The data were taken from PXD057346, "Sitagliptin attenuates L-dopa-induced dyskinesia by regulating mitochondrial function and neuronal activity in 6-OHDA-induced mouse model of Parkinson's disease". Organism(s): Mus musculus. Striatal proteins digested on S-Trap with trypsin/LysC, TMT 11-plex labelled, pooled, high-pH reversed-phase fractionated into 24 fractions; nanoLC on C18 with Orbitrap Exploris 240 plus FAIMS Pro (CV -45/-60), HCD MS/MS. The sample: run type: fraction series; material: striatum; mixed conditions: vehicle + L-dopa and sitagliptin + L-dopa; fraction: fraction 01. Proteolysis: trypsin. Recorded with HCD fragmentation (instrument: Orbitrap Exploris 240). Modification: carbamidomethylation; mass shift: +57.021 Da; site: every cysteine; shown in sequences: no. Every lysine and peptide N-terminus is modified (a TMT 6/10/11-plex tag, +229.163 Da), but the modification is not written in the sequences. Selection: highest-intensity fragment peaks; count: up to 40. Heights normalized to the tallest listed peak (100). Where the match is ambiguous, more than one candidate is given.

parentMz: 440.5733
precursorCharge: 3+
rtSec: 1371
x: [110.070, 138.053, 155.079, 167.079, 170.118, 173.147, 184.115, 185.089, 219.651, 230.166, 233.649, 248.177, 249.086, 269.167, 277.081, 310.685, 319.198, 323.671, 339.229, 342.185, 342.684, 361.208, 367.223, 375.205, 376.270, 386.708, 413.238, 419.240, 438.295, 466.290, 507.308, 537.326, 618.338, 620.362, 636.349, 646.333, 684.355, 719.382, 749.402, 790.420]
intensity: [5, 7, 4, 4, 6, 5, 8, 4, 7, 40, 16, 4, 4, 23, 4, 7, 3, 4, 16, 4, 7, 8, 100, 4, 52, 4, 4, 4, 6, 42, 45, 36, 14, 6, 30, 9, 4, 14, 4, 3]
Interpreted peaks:
mz,ion
376.27,y(1) +K
507.31,y(2) +M
636.35,y(3) +E
367.22,b(1) +H
184.12,b(1)++
466.29,b(2) +V
233.65,b(2)++
537.33,b(3) +A
269.17,b(3)++
684.36,b(4) +M(ox)
342.68,b(4)++
618.34,y(3)-H2O
719.38,y(4)-CH4SO
790.42,y(5)-CH4SO
620.36,b(4)-CH4SO
749.40,b(5)-CH4SO
339.23,a(1)
438.30,a(2)
419.24,prec-CH4SO+++
249.09,internal-M(ox)E-CO
277.08,internal-M(ox)E
110.07,H immonium
230.17,cleaved tag
Top hit: HVAM(ox)EMK
Estimated confidence: confident, 99%
Formula: C51[13C]8H100N12[15N]2O15S2
Share of listed intensity explained: 85%
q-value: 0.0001
Precursor neutral mass: 1318.698 Da
Order not shown by the fragments: none